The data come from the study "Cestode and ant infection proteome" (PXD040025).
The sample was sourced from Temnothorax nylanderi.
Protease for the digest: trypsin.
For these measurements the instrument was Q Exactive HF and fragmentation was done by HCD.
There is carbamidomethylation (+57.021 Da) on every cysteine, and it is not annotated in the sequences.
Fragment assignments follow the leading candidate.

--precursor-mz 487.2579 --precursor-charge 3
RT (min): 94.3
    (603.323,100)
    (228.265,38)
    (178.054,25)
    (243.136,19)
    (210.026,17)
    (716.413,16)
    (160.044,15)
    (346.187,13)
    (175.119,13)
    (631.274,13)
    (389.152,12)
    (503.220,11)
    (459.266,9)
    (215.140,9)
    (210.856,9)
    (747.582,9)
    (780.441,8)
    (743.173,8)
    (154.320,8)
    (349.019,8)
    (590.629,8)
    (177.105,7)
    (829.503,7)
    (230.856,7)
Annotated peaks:
175.12,y1 +R
346.19,y3 +NG
459.27,y4 +I
603.32,y6 +GS
716.41,y7 +I
829.50,y8 +L
243.14,b2 +LE
503.22,b4 +ME
631.27,b5 +Q
215.14,a2
389.15,int MEQ
Candidate: LEMEQLIGSINGR 99%
PTMs: none | Formula: C61H106N18O21S | Theoretical neutral mass: 1458.7501 Da | Intensity explained: 57% | Cleavages seen: 8 of 12 | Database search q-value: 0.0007